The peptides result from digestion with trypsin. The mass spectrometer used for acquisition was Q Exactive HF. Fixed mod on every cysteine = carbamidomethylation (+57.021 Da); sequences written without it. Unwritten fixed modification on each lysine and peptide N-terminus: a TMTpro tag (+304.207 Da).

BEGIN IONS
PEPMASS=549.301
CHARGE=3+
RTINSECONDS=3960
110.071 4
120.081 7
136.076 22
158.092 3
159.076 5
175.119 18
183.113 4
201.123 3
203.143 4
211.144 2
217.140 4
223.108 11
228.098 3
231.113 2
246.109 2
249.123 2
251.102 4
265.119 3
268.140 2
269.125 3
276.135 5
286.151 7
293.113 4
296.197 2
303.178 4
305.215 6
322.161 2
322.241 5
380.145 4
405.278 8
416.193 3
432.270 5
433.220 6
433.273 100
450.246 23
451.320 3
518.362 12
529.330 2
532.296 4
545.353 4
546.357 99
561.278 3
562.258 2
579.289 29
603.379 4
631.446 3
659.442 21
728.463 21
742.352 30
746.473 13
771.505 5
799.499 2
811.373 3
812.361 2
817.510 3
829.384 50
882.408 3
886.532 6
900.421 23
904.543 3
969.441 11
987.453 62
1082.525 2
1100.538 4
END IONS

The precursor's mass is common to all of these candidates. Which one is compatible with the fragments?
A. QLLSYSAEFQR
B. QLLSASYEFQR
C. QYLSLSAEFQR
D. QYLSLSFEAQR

B: QLLSASYEFQR. Counting the matched b and y ions gives 11 for A, 15 for B, 5 for C and 3 for D.

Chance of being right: 99%
Matched peaks: {"imm(F)": 120.081, "imm(Y)": 136.076, "y1-17": 158.092, "int. SA": 159.076, "y1": 175.119, "int. LS-18": 183.113, "int. LS": 201.123, "int. SY-28": 223.108, "int. SAS-18": 228.098, "int. SAS": 246.109, "int. SY": 251.102, "int. YE-28": 265.119, "int. FQ": 276.135, "y2-17": 286.151, "int. YE": 293.113, "y2": 303.178, "cleaved tag": 305.215, "int. SYE": 380.145, "a1": 405.278, "y3-17": 433.220, "b1": 433.273, "y3": 450.246, "a2": 518.362, "b2-17": 529.330, "b2": 546.357, "y4-18": 561.278, "y4-17": 562.258, "y4": 579.289, "a3": 631.446, "b3": 659.442, "b4-18": 728.463, "y5": 742.352, "b4": 746.473, "b5-18": 799.499, "y6-18": 811.373, "y6-17": 812.361, "b5": 817.510, "y6": 829.384, "y7-18": 882.408, "b6-18": 886.532, "y7": 900.421, "b6": 904.543, "y8-18": 969.441, "y8": 987.453, "y9-18": 1082.525, "y9": 1100.538}